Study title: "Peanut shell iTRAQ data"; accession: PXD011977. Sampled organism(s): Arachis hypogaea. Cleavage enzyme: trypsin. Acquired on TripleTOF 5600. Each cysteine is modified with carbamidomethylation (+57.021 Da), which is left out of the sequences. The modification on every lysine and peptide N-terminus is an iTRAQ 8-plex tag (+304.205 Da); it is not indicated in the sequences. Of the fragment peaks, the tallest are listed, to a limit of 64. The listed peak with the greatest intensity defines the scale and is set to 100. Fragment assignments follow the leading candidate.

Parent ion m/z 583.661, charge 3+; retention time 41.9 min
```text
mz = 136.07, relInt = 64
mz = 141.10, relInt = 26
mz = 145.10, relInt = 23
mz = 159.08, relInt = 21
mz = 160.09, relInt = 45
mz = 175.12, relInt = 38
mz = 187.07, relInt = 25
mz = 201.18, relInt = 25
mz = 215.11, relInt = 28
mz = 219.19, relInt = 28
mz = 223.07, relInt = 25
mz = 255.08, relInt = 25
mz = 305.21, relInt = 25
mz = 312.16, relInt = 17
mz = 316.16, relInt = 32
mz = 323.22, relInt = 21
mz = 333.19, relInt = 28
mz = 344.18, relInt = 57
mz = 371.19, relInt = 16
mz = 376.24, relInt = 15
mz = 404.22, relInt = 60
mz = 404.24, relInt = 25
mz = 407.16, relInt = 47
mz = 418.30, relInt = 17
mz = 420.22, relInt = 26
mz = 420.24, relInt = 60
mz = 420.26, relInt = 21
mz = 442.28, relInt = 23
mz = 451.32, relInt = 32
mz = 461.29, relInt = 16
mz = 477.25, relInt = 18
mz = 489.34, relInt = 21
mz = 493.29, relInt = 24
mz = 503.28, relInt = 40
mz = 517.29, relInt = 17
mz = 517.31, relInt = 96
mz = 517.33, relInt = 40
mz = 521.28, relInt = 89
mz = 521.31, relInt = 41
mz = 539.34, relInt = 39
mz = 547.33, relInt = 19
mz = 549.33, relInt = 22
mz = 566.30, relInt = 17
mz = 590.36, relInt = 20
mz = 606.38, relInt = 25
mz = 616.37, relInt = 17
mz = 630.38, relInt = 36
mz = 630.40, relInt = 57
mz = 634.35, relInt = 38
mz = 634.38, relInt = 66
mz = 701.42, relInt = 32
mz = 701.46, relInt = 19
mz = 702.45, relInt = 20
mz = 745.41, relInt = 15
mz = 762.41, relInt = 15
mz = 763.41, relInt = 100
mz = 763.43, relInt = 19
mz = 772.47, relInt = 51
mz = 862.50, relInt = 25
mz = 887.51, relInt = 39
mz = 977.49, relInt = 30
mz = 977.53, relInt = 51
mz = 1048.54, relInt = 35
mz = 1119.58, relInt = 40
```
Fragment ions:
ion	m/z
y1 +R	175.12
y3 +TG	333.19
y5 +IA	517.31
y6 +L	630.40
y7 +A	701.42
y8 +A	772.47
y9 +D	887.51
b1 +D	420.24
b2 +T	521.28
b3 +L	634.38
b4 +E	763.41
b5 +V	862.50
b7 +DA	1048.54
b8 +A	1119.58
y3-NH3	316.16
b2-H2O	503.28
b3-H2O	616.37
b4-H2O	745.41
a2	493.29
a3	606.38
internal TG	159.08
internal TLE	344.18
internal DAAL	371.19
tag ion	305.21
Suggested sequence: DTLEVDAALIATGR - 0.99
Mods: only the fixed ones
Formula: C68[13C]7H129N20[15N]O26
Theoretical neutral mass: 1747.9623 Da
Explained intensity: 48%
Observed mass: 1747.961 Da
Residues whose order the peaks leave open: I10-A11, T12-G13